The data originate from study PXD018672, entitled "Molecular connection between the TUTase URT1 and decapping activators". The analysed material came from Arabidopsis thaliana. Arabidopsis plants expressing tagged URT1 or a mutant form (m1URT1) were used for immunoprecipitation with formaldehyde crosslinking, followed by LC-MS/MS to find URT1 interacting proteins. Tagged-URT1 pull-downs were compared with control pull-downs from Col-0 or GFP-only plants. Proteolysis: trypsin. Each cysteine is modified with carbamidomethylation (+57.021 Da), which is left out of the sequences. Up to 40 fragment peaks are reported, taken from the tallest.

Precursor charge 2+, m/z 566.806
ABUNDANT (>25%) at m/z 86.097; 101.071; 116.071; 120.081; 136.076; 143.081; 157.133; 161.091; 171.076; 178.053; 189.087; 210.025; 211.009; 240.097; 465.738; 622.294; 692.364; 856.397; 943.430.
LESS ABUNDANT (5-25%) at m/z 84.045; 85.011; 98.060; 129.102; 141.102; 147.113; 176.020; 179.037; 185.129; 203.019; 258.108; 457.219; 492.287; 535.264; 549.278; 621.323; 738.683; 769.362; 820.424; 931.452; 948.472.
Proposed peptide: AIQQAETMIK (0.99)
Modifications: none | Calculated monoisotopic mass: 1131.5958 Da | Explained intensity: 43% | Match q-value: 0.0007
Fragment ions: 84.045 = immonium E-H2O; 86.097 = immonium L/I; 101.071 = immonium Q; 129.102 = y1-H2O; 147.113 = y1; 157.133 = a2; 185.129 = b2; 465.738 = y8-H2O^2; 492.287 = y4; 621.323 = y5; 692.364 = y6; 820.424 = y7; 856.397 = b8-NH3; 931.452 = y8-NH3; 948.472 = y8